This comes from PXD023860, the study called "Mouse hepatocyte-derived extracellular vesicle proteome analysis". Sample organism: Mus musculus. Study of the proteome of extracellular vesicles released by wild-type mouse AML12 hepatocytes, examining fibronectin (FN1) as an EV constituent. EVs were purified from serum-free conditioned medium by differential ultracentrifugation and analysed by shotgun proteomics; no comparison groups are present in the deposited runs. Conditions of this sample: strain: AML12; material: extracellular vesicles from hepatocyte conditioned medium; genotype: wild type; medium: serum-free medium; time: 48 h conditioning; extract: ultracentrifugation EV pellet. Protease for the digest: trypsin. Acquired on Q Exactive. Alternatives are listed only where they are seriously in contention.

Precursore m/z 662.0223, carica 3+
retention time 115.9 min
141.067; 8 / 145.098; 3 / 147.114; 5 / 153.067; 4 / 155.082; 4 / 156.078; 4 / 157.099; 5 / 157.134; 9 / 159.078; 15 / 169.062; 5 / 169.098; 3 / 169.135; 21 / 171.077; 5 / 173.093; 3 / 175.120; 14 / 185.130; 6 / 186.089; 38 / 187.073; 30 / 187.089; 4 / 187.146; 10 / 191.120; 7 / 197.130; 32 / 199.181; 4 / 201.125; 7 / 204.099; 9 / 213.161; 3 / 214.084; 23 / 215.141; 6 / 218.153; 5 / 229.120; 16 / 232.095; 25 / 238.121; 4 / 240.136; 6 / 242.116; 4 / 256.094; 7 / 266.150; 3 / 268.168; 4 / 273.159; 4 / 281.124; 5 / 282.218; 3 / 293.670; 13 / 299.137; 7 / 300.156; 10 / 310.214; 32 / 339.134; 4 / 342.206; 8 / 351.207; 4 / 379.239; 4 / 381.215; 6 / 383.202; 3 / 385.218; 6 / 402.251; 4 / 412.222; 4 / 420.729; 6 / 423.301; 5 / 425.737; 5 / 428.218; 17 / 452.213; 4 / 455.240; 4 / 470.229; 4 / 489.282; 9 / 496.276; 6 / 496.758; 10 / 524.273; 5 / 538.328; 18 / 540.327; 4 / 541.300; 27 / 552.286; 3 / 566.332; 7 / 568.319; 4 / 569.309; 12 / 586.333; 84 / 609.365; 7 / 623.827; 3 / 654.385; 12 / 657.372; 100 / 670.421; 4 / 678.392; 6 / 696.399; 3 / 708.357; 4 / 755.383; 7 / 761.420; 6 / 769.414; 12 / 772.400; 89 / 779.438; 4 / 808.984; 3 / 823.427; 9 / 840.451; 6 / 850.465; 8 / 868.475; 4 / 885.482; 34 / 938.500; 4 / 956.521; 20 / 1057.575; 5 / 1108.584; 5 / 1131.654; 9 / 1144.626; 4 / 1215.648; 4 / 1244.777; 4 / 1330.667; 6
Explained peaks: y1 (175.12); y3 (402.25); y4 (489.28); y5 (586.33); y5^2 (293.67); y6 (657.37); y7 (772.40); y8 (885.48); y9 (956.52); y10 (1057.58); y12 (1215.65); y13 (1330.67); b2 (232.10); b4 (428.22); b5 (541.30); b6 (654.39); b7 (769.41); b8 (840.45); y3-NH3 (385.22); y5-H2O (568.32); y5-NH3 (569.31); y7-NH3 (755.38); y9-H2O (938.50); y17-NH3^2 (868.48); b2-H2O (214.08); a2 (204.10); int. AS-H2O (141.07); int. TA-CO (145.10); int. TA-H2O (155.08); int. AI-CO (157.13); int. AS (159.08); int. AP (169.10); int. PV-CO (169.14); int. TA (173.09); int. AI (185.13); int. DA (187.07); int. PV (197.13); int. ID-CO (201.13); int. VI (213.16); int. ID (229.12); int. PSN-H2O (281.12); int. PSN (299.14); int. IDA (300.16); int. PVI (310.21); int. IID (342.21); int. PSNL (412.22); int. PVII (423.30); int. PVIID (538.33); int. PVIIDA (609.37)
Candidate peptides: {"[+57.0215]-SSPVIIDASTAIDAPSNLR": "likely"}
Neutral mass: 1983.045 Da